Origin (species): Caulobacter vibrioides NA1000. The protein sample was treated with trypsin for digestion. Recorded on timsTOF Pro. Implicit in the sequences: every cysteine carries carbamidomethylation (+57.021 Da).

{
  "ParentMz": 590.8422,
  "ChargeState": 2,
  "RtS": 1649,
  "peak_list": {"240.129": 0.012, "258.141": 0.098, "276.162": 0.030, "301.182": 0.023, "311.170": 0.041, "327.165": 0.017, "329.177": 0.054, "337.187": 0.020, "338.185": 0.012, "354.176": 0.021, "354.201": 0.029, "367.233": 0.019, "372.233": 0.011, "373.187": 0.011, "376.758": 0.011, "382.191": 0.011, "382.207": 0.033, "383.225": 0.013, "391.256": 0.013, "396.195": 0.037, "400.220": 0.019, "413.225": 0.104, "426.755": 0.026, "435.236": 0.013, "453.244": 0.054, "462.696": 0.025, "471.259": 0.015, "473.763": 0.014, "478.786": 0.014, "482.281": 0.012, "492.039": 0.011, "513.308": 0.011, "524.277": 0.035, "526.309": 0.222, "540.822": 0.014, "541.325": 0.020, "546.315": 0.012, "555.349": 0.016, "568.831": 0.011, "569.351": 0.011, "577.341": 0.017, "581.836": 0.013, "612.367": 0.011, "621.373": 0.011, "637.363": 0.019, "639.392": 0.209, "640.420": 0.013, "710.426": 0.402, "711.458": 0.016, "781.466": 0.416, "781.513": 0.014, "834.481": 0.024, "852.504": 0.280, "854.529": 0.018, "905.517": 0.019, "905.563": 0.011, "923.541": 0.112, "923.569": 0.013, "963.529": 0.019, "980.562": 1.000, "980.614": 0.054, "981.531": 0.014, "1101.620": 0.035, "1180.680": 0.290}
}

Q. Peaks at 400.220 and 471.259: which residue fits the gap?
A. They sit 71.039 apart, and that matches alanine (A) (residue mass 71.037).

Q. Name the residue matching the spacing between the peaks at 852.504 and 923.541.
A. The step is 71.037; alanine (A) has residue mass 71.037 and matches it.

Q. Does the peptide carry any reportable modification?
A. No, none.

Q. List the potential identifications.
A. TVGAAAALLHTR (very strong, 99%)

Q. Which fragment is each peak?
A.
| m/z | ion |
|---|---|
| 413.225 | y3 |
| 526.309 | y4 |
| 639.392 | y5 |
| 710.426 | y6 |
| 781.466 | y7 |
| 852.504 | y8 |
| 426.755 | y8++ |
| 923.541 | y9 |
| 980.562 | y10 |
| 258.141 | b3 |
| 329.177 | b4 |
| 400.220 | b5 |
| 471.259 | b6 |
| 905.517 | b10 |
| 396.195 | y3-NH3 |
| 963.529 | y10-NH3 |
| 311.170 | b4-H2O |
| 382.207 | b5-H2O |
| 453.244 | b6-H2O |
| 524.277 | b7-H2O |
| 637.363 | b8-H2O |
| 581.836 | precursor-H2O++ |
| 1180.680 | precursor |

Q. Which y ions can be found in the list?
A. y3, y4, y5, y6, y7, y8, y9 and y10.

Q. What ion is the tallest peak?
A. m/z 980.562 is labelled y10, which refers to the last 10 residues (GAAAALLHTR), charge 1+.

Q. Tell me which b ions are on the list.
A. b3, b4, b5, b6 and b10.